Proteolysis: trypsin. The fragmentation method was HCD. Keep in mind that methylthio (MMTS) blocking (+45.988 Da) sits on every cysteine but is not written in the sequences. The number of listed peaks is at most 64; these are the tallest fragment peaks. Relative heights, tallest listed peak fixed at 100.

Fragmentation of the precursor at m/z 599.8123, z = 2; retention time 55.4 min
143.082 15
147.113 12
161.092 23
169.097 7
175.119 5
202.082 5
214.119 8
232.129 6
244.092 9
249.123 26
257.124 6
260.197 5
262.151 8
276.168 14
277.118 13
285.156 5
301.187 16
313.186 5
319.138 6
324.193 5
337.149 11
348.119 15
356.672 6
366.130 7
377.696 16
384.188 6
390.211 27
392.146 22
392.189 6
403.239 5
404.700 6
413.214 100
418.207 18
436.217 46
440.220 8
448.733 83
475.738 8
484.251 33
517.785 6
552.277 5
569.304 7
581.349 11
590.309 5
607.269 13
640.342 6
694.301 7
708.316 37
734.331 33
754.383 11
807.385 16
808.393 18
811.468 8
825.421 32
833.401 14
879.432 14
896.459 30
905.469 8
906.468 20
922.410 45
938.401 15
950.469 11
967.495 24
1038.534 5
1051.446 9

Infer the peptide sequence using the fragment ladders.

Converting the precursor at m/z 599.8123 (2+) to neutral mass gives 1197.610 Da.

b ladder, starting at 1.007 for a proton, read from the N-terminus:
b 313.186: +312.179 = an unassigned stretch
b 569.304: +256.118 = a mass that would fit Q + Q
b 640.342: +71.038 = A
b 754.383: +114.041 = N
b 825.421: +71.038 = A
b 896.459: +71.038 = A
b 967.495: +71.036 = A
b 1038.534: +71.039 = A
Going from the last b ion to the whole peptide (MH+ minus water): 142.07 = a mass that would fit A + A

What the steps support is [312.179 Da][256.118 Da]ANAAAA[142.07 Da]; they leave the rest open.

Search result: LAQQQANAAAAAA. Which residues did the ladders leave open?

Gap 312.179 -> LAQ (312.180)
Gap 256.118 -> QQ (256.117)
Gap 142.07 -> AA (142.074)
Calculated mass 1197.610 Da; observed 1197.610 Da.

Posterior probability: 0.99
Peak annotations:
y(2)-H2O	143.082
y(2)	161.092
y(3)-H2O	214.119
y(3)	232.129
y(4)-H2O	285.156
b(3)	313.186
b(5)-NH3	552.277
b(5)	569.304
b(6)	640.342
b(7)	754.383
b(8)-NH3	808.393
b(8)	825.421
b(9)-NH3	879.432
b(9)	896.459
b(10)-NH3	950.469
b(10)	967.495
b(11)	1038.534